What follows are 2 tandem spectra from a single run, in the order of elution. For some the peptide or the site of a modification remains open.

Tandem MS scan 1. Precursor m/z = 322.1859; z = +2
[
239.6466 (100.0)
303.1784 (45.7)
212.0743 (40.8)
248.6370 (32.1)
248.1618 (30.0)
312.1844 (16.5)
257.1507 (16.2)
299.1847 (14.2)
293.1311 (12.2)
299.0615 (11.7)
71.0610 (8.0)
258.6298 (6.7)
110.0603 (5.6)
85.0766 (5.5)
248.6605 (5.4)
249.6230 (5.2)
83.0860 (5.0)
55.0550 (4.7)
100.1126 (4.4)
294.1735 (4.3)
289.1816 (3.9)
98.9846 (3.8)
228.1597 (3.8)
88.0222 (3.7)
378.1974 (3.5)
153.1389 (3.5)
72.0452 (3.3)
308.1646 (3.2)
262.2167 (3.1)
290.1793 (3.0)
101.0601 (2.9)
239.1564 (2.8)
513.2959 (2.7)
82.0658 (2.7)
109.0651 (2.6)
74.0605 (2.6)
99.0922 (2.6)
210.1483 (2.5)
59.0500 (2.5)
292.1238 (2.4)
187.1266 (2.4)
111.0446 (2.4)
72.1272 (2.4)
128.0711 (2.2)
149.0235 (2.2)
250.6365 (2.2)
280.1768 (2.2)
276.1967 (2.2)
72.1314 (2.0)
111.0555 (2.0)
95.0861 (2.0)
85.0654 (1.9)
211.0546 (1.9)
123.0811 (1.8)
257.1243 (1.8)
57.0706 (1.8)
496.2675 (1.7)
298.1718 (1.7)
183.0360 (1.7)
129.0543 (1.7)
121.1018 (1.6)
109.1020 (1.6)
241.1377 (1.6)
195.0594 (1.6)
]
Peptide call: unassigned
Precursor neutral mass: 642.357 Da

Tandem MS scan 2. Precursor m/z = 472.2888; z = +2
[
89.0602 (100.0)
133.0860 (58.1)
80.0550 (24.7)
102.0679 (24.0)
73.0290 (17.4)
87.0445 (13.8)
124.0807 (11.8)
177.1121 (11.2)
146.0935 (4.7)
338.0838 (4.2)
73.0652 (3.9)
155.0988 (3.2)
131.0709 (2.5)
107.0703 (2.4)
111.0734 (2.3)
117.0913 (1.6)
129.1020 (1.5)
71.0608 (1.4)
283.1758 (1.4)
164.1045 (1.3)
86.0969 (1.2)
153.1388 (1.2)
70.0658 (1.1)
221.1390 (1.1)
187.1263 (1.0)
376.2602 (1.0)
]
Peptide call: no reliable match
Precursor neutral mass: 942.563 Da

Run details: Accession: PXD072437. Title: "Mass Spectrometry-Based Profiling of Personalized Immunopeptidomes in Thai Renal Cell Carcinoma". Taxon: Homo sapiens. Conditions of this sample: material: kidney tumour tissue; clinical group: renal cell carcinoma; extract: HLA class I immunopeptides (W6/32 immunoprecipitation); fraction: 3. Which protease was used? None; the peptides were measured undigested. MS instrument: Q Exactive HF.